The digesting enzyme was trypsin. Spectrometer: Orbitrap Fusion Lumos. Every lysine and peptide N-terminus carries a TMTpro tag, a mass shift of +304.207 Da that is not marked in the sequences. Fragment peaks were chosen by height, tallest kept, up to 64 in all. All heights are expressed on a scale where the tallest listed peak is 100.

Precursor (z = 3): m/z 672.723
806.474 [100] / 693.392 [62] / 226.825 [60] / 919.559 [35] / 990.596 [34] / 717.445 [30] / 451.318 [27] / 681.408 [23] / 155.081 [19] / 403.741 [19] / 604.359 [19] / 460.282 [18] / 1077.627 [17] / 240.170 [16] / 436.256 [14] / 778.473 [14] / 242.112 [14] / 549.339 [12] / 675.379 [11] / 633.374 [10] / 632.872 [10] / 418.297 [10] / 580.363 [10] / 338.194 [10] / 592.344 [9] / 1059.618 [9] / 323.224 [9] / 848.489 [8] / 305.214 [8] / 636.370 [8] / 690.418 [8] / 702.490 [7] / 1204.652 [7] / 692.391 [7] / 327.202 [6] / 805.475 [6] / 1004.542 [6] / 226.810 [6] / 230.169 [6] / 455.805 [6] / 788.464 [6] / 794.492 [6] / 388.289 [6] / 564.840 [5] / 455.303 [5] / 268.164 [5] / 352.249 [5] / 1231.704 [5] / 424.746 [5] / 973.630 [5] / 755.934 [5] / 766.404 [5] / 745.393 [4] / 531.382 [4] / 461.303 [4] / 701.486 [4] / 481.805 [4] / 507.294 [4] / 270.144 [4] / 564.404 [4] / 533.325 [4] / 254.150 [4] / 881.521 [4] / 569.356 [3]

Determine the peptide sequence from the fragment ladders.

The neutral mass is 2015.147 Da for the 3+ precursor at m/z 672.723.

Reading the y ions from the C-terminus, with water plus a proton (19.018) as the start:
y1 451.318: +432.300 = K(+304.21)
y2 580.363: +129.045 = E
y3 681.408: +101.045 = T
y4 794.492: +113.084 = L/I
y5 881.521: +87.029 = S
Gap from the last y ion to MH+: 1134.63 = an unread stretch

The b ladder begins at 1.007 (a proton) and is read from the N-terminus:
b1 418.297: +417.290 = L/I with the terminal +304.21
b2 533.325: +115.028 = D
b3 604.359: +71.034 = A
b4 717.445: +113.086 = L/I
b5 848.489: +131.044 = M

Across the two ladders, b 848.489 to the complement of y 881.521: 287.15 = perhaps M + R (order unknown)

What the steps support is LDALM<gap 287.15>SLTEK; they leave the rest open. Any L could be I.

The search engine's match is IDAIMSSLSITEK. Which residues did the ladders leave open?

- SSL: calculated 287.148, observed 287.15
Total: 2015.147 Da calculated, 2015.147 Da from the precursor.

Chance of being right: 99%
Marked peaks:
m/z 717.45: b4
m/z 451.32: y1
m/z 681.41: y3
m/z 604.36: b3
m/z 418.30: b1
m/z 580.36: y2
m/z 848.49: b5
m/z 305.21: tag ion
m/z 1204.65: b9-H2O
m/z 1004.54: b7-H2O
m/z 794.49: y4
m/z 533.33: b2
m/z 881.52: y5